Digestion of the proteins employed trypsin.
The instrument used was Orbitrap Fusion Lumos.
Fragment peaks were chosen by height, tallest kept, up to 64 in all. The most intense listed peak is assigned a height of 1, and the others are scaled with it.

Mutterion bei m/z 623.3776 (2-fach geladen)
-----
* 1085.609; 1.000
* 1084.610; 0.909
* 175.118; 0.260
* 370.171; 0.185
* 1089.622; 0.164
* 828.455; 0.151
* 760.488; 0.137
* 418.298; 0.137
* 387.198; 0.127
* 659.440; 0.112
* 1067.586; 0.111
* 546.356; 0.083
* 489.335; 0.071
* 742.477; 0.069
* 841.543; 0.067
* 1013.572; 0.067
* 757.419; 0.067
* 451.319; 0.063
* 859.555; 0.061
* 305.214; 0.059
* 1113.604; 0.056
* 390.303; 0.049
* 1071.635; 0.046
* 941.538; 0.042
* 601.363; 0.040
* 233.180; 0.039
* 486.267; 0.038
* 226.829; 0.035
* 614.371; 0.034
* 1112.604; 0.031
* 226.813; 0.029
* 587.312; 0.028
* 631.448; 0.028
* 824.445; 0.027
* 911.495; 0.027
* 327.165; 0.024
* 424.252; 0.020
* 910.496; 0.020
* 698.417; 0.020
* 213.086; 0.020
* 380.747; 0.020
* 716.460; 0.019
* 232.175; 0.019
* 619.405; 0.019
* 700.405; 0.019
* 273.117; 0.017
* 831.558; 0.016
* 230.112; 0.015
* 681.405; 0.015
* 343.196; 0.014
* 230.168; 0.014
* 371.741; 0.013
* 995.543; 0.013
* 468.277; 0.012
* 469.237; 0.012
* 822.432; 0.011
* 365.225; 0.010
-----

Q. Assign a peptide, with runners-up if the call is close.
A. (tmtpro)-LAGITVPDR
Probability correct: 99%

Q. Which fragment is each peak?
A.
175.118	y1
273.117	y2-NH3
305.214	whole tag
343.196	internal-AGIT
370.171	y3-NH3
387.198	y3
390.303	a1
418.298	b1
469.237	y4-NH3
486.267	y4
489.335	b2
546.356	b3
587.312	y5
614.371	p-H2O²⁺
631.448	a4
659.440	b4
742.477	b5-H2O
757.419	y7
760.488	b5
828.455	y8
831.558	a6
841.543	b6-H2O
859.555	b6
1071.635	b8